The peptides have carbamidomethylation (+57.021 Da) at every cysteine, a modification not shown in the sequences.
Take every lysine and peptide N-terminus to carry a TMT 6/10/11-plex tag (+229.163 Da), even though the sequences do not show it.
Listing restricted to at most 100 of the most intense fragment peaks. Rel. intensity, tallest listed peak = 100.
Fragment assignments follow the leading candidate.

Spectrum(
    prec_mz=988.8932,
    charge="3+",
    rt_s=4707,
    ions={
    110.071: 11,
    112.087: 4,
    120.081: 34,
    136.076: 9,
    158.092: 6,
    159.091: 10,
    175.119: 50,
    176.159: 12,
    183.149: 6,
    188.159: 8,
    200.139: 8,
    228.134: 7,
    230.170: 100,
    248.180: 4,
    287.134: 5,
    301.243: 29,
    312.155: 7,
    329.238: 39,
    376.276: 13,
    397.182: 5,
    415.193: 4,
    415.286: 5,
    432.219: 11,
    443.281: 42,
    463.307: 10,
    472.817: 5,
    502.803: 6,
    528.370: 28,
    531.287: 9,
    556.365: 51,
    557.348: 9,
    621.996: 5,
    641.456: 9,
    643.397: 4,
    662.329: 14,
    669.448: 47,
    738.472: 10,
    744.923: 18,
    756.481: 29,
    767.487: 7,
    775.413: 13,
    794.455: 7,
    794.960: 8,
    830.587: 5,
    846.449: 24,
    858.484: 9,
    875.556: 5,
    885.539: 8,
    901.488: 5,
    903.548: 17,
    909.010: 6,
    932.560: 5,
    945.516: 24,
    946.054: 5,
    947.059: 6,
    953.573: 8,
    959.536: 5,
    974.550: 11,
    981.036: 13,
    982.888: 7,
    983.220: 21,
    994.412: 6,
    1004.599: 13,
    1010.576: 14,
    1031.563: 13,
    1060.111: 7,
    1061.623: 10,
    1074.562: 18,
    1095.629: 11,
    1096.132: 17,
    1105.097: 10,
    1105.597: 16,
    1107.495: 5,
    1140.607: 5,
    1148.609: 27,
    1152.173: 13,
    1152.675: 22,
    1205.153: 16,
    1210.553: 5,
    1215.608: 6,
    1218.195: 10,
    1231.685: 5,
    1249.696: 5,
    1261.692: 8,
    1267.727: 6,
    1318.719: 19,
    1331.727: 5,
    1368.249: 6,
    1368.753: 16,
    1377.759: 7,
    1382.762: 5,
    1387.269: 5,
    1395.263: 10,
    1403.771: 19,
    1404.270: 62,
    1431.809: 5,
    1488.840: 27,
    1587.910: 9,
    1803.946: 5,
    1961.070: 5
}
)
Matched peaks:
ion	m/z
y1 +R	175.119
y3 +QE	432.219
y4 +V	531.287
y5 +M	662.329
y6 +L	775.413
y7 +A	846.449
y8 +V	945.516
y9 +E	1074.562
y10 +K	1431.809
y11 +G	1488.840
y11++	744.923
y12 +V	1587.910
y12++	794.455
y13++ +Q	858.484
y14++ +T	909.010
y16 +GS	1961.070
y16++	981.036
y17++ +T	1031.563
y18++ +F	1105.097
y19++ +S	1148.609
y20++ +L	1205.153
y21++ +L	1261.692
y22++ +N	1318.719
b1 +V	329.238
b2 +N	443.281
b3 +L	556.365
b4 +L	669.448
b5 +S	756.481
b6 +F	903.548
b7 +T	1004.599
b8 +G	1061.623
b10 +ST	1249.696
b11 +Q	1377.759
b14++ +VGK	946.054
b15++ +E	1010.576
b16++ +V	1060.111
b17++ +A	1095.629
b18++ +L	1152.173
y1-NH3	158.092
y2-NH3	287.134
y3-NH3	415.193
b5-H2O	738.472
b6-H2O	885.539
b10-H2O	1231.685
b22-NH3++	1387.269
a1	301.243
a2	415.286
a3	528.370
a4	641.456
a6	875.556
precursor-H2O+++	982.888
precursor-NH3+++	983.220
int(NL-CO)	200.139
int(NL)	228.134
int(VGKE)	643.397
R-NH3 immonium	112.087
F immonium	120.081
tag ion	230.170
y12++ 13C	794.960
b17++ 13C	1096.132
y18++ 13C	1105.597
b18++ 13C	1152.675
Peptide call: VNLLSFTGSTQVGKEVALMVQER (firm)
Formula: C125[13C]8H224N32[15N]2O39S
Error: +2.0 ppm
Explained intensity: 75%
Cleavages seen: 21 of 22
Species: Mus musculus
Residues whose order the peaks leave open: Q21-E22

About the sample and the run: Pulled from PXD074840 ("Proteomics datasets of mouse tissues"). Organism(s): Mus musculus. Experimental condition: strain: C57BL/6N; sex: male and female mixed in TMT set. Proteolysis: trypsin. MS instrument: Orbitrap Exploris 240 | fragmentation: HCD.